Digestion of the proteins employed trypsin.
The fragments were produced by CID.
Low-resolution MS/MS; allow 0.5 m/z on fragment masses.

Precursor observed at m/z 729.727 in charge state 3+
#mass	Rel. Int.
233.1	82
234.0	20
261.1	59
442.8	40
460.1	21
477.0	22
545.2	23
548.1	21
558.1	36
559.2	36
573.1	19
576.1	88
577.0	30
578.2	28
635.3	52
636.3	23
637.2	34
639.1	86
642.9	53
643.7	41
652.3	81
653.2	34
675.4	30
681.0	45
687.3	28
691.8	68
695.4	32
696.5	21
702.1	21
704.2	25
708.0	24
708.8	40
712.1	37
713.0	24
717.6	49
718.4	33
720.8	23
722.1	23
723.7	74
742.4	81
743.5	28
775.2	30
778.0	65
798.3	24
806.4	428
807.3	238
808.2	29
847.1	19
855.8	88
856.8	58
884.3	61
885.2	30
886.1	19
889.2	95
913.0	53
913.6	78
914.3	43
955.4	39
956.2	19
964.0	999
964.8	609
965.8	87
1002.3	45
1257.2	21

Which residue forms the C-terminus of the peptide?
Lysine, i.e. K.

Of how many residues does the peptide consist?
20 residues in total.

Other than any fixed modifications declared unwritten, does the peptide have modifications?
No modifications to list.

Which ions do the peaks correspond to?
964.0 [y_18(2+)] | 806.4 [y_15(2+)] | 576.1 [b_5] | 855.8 [y_16(2+)] | 233.1 [a_2] | 742.4 [y_13(2+)] | 652.3 [b_12(2+)] | 913.6 [y_17(2+)] | 778.0 [y_14(2+)] | 884.3 [y_8] | 261.1 [b_2] | 635.3 [y_11(2+)] | 558.1 [b_5-18] | 577.0 [b_5+i] | 885.2 [y_8+i] | 704.2 [b_7] | 545.2 [y_5] | 477.0 [b_4]

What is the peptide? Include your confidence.
FITDVGATINRDPEIGDLLK
How sure: confident, 99%

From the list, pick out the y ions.
y5, y8, y11, y13, y14, y15, y16, y17 and y18.

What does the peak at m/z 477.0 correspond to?
Assignment for m/z 477.0: b_4, i.e. the first 4 residues (FITD), charge 1+.

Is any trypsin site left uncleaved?
1, on the C-terminal side of R11.